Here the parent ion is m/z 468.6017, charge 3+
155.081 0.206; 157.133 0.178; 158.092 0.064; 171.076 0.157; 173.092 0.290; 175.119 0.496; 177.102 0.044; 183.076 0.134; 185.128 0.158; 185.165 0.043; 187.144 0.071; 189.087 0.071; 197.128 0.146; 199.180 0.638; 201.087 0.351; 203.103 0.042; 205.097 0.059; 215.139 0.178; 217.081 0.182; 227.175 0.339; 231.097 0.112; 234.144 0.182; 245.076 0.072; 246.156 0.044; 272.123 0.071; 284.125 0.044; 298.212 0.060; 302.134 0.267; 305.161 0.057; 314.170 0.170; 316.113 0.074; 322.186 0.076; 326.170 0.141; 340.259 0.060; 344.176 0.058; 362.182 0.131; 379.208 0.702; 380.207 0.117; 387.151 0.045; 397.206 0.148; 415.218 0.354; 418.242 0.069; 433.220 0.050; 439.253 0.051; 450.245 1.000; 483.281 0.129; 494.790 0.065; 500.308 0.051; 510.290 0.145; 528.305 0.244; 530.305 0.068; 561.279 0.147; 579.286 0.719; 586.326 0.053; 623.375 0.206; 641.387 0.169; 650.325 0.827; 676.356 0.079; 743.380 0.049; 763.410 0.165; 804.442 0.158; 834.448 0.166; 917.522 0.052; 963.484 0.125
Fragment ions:
y1	175.119
y2	322.186
y3	379.208
y4	450.245
y5	579.286
y6	650.325
y7	763.410
y8	834.448
y9	963.484
b2	227.175
b3	340.259
b6	641.387
y1-NH3	158.092
y2-NH3	305.161
y3-NH3	362.182
y4-NH3	433.220
y5-H2O	561.279
b6-H2O	623.375
a2	199.180
AL-CO internal	157.133
EA-CO internal	173.092
GF-CO internal	177.102
EA-H2O internal	183.076
AL internal	185.128
LT-CO internal	187.144
LT-H2O internal	197.128
EA internal	201.087
TE-CO internal	203.103
GF internal	205.097
LT internal	215.139
TE internal	231.097
AEA internal	272.123
TEA-H2O internal	284.125
TEA internal	302.134
EAL internal	314.170
LTEA internal	415.218
Putative IDs: {"LILTEALAEAGFR": 0.99}
Modified residues: none
Molecular formula: C64H106N16O19
Calculated monoisotopic mass: 1402.7820 Da
Intensity explained: 76%
Bonds covered: 11 of 12
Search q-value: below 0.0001
Protein: DNA-binding response regulator (SPO3298, Q5LNB4)
Residues whose order the peaks leave open: none

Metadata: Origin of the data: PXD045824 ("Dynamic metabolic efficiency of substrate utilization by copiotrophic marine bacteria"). Species in the dataset: Alteromonas macleodii and Ruegeria pomeroyi DSS-3. Experimental condition: strain: DSS-3; material: cells; medium: glucose + acetate. Proteins were digested with trypsin. Instrument of acquisition: Orbitrap Fusion.